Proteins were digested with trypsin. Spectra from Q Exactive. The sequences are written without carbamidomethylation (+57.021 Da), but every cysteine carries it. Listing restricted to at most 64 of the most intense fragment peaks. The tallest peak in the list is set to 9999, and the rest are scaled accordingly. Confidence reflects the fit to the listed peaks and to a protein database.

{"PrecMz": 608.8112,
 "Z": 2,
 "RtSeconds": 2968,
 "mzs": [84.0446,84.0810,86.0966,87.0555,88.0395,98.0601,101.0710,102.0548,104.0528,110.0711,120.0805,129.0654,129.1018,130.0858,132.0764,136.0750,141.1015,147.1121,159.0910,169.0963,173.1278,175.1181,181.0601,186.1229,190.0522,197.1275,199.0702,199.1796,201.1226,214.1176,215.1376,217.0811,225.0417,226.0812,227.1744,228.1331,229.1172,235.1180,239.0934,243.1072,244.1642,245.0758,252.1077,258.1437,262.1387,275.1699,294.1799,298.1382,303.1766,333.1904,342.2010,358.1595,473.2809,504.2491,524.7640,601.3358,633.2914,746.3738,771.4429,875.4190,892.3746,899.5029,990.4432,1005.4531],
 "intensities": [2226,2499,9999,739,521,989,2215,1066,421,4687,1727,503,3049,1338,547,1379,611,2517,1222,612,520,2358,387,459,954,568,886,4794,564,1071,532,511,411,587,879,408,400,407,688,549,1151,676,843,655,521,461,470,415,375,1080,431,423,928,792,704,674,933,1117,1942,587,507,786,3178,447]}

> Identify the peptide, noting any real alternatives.
LIDELENSQR (confidence 99%)

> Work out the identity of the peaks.
84.0446  imm E-H2O
86.0966  imm L/I
87.0555  imm N
88.0395  imm D
101.0710  imm Q
102.0548  imm E
175.1181  y1
199.1796  a2
227.1744  b2
303.1766  y2
342.2010  b3
358.1595  int(IDE)
504.2491  y4
633.2914  y5
746.3738  y6
875.4190  y7
990.4432  y8

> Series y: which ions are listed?
y1, y2, y4, y5, y6, y7 and y8.

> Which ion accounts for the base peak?
Peak m/z 86.0966 -> imm L/I: the immonium ion of leucine or isoleucine.